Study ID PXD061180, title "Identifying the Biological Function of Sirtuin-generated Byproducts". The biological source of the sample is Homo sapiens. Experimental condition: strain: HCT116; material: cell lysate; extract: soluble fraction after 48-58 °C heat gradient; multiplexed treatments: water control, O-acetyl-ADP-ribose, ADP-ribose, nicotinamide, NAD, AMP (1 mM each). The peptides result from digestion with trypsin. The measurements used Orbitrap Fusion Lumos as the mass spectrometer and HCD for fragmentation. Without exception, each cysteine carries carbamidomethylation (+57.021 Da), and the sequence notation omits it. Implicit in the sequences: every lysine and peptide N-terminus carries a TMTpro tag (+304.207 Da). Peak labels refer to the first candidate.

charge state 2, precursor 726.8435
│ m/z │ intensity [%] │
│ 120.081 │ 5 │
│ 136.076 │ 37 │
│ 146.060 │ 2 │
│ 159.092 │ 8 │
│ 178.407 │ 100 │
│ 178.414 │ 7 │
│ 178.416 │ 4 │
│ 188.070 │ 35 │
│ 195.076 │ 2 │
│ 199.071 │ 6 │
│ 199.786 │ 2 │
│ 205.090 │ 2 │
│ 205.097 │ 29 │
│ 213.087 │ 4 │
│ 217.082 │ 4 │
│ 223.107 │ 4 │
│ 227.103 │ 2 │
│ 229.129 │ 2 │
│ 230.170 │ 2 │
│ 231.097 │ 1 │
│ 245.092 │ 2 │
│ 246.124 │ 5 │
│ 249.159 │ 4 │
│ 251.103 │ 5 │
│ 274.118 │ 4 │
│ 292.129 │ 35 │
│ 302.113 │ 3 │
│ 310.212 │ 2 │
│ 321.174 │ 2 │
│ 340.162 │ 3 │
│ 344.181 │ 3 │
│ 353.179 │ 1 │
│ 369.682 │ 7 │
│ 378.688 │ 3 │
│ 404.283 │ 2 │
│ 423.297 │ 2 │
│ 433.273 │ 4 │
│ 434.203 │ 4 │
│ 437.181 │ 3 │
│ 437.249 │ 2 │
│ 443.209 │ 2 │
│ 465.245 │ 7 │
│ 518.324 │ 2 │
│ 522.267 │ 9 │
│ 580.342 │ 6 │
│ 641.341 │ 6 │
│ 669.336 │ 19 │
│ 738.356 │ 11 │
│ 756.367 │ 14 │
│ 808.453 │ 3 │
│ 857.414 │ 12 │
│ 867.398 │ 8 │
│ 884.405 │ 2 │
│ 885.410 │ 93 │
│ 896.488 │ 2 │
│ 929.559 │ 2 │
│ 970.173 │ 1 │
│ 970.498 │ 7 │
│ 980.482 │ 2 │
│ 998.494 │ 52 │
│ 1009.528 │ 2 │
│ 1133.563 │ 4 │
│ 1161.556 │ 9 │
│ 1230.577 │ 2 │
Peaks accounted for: 205.097 -> y1 +W | 292.129 -> y2 +S | 465.245 -> b1 +C | 522.267 -> b2 +G | 669.336 -> b3 +F | 756.367 -> b4 +S | 885.410 -> b5 +E | 998.494 -> b6 +L | 1161.556 -> b7 +Y | 274.118 -> y2-18 | 437.181 -> y3-18 | 738.356 -> b4-18 | 867.398 -> b5-18 | 980.482 -> b6-18 | 1230.577 -> b8-18 | 437.249 -> a1 | 641.341 -> a3 | 857.414 -> a5 | 970.498 -> a6 | 1133.563 -> a7 | 199.071 -> int. SE-18 | 217.082 -> int. SE | 223.107 -> int. YS-28 | 251.103 -> int. YS | 120.081 -> F immonium | 136.076 -> Y immonium | 159.092 -> W immonium
Potential peptides:
1. CGFSELYSW | very high
Modifications: only the fixed ones
Precursor error: +0.6 ppm
Share of listed intensity explained: 63%
Protein: Isoleucine--tRNA ligase, mitochondrial (IARS2, Q9NSE4)
Residues: 91-99
Taxon: Homo sapiens
Order taken from the database: none